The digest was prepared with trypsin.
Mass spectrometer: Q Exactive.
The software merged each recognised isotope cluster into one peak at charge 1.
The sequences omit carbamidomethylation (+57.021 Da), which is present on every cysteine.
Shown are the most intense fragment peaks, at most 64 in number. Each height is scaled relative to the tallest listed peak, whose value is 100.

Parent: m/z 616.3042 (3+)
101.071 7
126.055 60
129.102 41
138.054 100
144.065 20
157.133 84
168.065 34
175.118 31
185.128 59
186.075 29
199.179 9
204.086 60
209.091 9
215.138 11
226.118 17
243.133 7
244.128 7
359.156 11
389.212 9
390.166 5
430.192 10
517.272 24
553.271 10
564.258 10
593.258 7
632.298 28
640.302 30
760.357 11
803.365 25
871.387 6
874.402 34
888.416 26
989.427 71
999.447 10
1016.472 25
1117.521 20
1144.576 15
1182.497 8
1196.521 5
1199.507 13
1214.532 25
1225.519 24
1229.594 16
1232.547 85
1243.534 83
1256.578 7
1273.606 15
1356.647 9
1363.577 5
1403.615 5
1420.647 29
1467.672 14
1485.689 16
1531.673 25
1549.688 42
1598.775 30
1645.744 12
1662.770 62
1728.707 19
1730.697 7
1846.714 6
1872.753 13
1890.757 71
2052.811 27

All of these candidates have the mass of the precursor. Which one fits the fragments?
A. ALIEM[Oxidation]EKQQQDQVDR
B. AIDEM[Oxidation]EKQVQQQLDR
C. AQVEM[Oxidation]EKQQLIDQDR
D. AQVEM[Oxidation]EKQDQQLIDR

(A)

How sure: 0.99
Fragment annotation: 175.12 y1 | 389.21 y3 | 517.27 y4 | 632.30 y5 | 760.36 y6 | 888.42 y7 | 1016.47 y8 | 1144.58 y9 | 1273.61 y10 | 1420.65 y11 | 1549.69 y12 | 1662.77 y13 | 185.13 b2 | 871.39 y7-NH3 | 999.45 y8-NH3 | 1256.58 y10-NH3 | 1356.65 y11-CH4SO | 1403.62 y11-NH3 | 1485.69 y12-CH4SO | 1531.67 y12-H2O | 1598.78 y13-CH4SO | 1645.74 y13-NH3 | 157.13 a2 | 390.17 int(IEM[Oxidation]) | 101.07 imm(Q)